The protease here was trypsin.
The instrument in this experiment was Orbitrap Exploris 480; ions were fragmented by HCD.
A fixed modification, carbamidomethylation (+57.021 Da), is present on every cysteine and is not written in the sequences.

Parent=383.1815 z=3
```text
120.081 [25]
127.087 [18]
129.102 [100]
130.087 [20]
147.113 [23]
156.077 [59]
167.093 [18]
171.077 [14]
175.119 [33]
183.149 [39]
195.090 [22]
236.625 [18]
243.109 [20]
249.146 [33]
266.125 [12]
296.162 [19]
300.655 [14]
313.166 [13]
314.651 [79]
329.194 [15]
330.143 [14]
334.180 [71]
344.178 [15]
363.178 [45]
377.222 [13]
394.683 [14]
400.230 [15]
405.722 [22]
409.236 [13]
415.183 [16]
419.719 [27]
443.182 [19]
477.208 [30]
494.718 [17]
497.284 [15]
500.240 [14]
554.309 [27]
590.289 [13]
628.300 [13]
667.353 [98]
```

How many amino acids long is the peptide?
Length: 10 residues.

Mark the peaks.
F immonium at 120.081, y1 at 156.077, y2 at 243.109, y3 at 330.143, y6²⁺ at 344.178, b4-H2O at 443.182, y4 at 477.208, y5 at 590.289

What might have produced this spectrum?
EHGHPLFSSH [99%]